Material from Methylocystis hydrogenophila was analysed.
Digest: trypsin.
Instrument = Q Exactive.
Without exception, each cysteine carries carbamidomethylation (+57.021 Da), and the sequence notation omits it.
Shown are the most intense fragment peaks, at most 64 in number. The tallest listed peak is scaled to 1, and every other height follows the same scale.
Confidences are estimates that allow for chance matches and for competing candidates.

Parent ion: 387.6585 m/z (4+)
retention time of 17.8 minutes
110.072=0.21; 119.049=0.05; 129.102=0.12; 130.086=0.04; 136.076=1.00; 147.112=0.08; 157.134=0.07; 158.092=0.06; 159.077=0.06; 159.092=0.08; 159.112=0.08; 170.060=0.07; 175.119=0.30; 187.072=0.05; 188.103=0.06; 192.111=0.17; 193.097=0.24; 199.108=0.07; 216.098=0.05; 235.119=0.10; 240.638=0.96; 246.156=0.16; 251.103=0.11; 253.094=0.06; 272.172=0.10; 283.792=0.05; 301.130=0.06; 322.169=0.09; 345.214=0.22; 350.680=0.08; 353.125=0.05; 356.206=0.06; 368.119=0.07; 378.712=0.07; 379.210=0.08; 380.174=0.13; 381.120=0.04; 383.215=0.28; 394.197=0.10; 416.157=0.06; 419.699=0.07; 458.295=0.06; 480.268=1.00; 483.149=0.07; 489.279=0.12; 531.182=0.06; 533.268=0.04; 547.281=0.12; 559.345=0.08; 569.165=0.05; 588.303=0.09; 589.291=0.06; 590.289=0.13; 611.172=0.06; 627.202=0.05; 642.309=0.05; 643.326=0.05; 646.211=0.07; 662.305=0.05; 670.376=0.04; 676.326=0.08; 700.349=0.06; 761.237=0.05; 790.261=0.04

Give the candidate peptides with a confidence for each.
DYHDDDSGYPHAR
How sure: 0.99
Alternative assignments: -

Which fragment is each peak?
136.076 is Y immonium, 480.268 is y(4), 240.638 is y(4)(2+), 175.119 is y(1), 383.215 is y(3), 110.072 is H immonium, 192.111 is y(3)(2+), 246.156 is y(2), 251.103 is a(2), 394.197 is y(7)(2+), 235.119 is int(PH), 322.169 is y(5)(2+), 350.680 is y(6)(2+), 483.149 is int(HDDD), 646.211 is b(5), 368.119 is int(HDD), 416.157 is b(3), 158.092 is y(1)-NH3, 253.094 is int(HD), 301.130 is int(YH), 531.182 is b(4), 700.349 is y(6), 643.326 is y(5), 761.237 is b(6), 381.120 is b(6)(2+)

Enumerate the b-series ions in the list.
b3, b4, b5 and b6.

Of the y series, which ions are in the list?
y1, y2, y3, y4, y5, y6 and y7.

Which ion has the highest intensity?
The signal at m/z 136.076 corresponds to Y immonium, namely the immonium ion of tyrosine.